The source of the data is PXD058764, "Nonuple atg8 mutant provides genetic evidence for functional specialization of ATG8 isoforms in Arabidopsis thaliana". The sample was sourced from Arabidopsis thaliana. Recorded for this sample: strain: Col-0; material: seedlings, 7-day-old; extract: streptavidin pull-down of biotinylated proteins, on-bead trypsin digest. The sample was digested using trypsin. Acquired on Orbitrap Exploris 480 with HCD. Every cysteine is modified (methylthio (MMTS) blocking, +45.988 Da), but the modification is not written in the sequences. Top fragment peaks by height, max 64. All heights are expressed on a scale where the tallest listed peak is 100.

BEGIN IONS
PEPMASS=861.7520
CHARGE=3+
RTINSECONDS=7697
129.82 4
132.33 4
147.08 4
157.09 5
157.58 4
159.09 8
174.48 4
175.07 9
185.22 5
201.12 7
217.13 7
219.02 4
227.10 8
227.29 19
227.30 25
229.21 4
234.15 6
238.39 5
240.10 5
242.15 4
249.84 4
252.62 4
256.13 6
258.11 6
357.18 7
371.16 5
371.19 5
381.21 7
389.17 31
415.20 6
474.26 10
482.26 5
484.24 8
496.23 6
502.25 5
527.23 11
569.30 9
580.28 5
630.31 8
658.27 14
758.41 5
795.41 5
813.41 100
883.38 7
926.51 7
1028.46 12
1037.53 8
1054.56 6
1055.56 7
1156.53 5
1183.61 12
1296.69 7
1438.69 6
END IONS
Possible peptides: {"SSVDIQPEWNMLEQIPFSTFSK": "99%"}
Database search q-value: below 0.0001 | Observed mass: 2582.234 Da | Order taken from the database: V3-D4, P7-N10, P16-F17, S21-K22
Assignments: a2 147.08; imm(W) 159.09; b2 175.07; internal PE 227.10; y2 234.15; internal EQ-H2O 240.10; internal IQ 242.15; b3-H2O 256.13; internal EQ 258.11; internal DIQ 357.18; b4-H2O 371.16; internal LEQ 371.19; y3 381.21; b4 389.17; a5 474.26; y4 482.26; b5-H2O 484.24; b5 502.25; internal PEWN 527.23; y5 569.30; internal PFSTF 580.28; b6 630.31; internal PEWNM 658.27; y7-H2O 795.41; y7 813.41; y8 926.51; y9-NH3 1037.53; y9 1054.56; y9 13C 1055.56; b10 1156.53; y10 1183.61; y11 1296.69